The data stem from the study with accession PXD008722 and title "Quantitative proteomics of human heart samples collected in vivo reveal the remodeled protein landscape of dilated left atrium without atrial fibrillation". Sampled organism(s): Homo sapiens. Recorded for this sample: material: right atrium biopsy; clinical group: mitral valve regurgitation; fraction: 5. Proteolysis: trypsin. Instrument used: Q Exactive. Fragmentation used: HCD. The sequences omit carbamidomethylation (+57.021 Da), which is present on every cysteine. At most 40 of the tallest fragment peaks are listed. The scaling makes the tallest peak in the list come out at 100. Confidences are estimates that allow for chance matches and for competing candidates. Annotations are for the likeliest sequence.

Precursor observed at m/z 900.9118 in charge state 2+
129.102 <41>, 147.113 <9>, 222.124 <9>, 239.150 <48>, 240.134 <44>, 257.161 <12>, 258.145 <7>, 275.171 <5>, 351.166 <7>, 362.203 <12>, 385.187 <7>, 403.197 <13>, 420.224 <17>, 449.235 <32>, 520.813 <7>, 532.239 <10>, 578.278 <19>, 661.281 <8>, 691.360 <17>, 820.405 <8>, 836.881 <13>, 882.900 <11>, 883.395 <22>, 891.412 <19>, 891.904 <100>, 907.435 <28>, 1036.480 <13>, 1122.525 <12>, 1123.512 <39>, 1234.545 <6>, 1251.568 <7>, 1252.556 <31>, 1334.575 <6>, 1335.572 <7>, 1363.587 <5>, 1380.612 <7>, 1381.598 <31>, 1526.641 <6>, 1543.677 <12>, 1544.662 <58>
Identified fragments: y1 +K 147.113; y2 +Q 275.171; y3 +S 362.203; y4 +S 449.235; y5 +E 578.278; y6 +L 691.360; y7 +E 820.405; y8 +S 907.435; y9 +Q[Deamidated] 1036.480; y10 +S 1123.512; y11 +E 1252.556; y12 +E 1381.598; y13 +Y 1544.662; y14^2 +K 836.881; b2 +QK 257.161; b3 +Y 420.224; b13 1526.641; y1-H2O 129.102; y2-NH3 258.145; y11-H2O 1234.545; y12-H2O 1363.587; b2-H2O 239.150; b2-NH3 240.134; b3-NH3 403.197; b4-NH3 532.239; b5-NH3 661.281; b11-H2O 1334.575; precursor-H2O^2 891.904; b11-H2O isotope 1335.572
Plausible peptides: {"QKYEESQ[Deamidated]SELESSQK": 0.99}
Mods: deamidation on Q7 | Theoretical neutral mass: 1799.8061 Da | Precursor error: +1.6 ppm | Share of listed intensity explained: 84% | Bond coverage: 14 of 14 | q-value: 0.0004 | Residues the ladder does not order: none